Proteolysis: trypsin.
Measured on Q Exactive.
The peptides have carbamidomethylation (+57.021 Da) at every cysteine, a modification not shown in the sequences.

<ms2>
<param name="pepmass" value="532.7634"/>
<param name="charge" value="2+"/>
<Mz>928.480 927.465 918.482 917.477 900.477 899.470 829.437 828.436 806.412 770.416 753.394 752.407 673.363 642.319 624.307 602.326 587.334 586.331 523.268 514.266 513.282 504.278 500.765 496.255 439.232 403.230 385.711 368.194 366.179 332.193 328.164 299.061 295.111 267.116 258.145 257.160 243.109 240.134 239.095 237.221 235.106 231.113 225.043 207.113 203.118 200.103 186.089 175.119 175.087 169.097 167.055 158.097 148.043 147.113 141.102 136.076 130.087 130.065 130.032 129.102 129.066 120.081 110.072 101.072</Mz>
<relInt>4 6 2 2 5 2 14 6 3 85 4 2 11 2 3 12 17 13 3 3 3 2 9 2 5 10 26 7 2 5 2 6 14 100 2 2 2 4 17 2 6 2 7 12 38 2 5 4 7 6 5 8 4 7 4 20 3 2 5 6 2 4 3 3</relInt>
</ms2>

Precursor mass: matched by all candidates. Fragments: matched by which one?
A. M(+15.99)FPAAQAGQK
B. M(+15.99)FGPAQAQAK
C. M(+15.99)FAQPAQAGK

The answer is A.

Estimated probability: 99%
Assigned peaks: Imm-Q (101.072) | Imm-F (120.081) | int(AG) (129.066) | y_1-18 (129.102) | y_1-17 (130.087) | int(PA-28) (141.102) | y_1 (147.113) | int(PA) (169.097) | int(GQ) (186.089) | int(AQ) (200.103) | b_2-64 (231.113) | int(PAA) (240.134) | y_2-18 (257.160) | y_2-17 (258.145) | a_2 (267.116) | b_2 (295.111) | b_3-64 (328.164) | y_3 (332.193) | int(PAAQ) (368.194) | y_8(2+) (385.711) | y_4 (403.230) | int(PAAQA) (439.232) | int(PAAQAG) (496.255) | parent-64(2+) (500.765) | y_5-17 (514.266) | y_6 (602.326) | y_7 (673.363) | y_8-17 (753.394) | y_8 (770.416) | y_9 (917.477) | y_9 M+1 (918.482)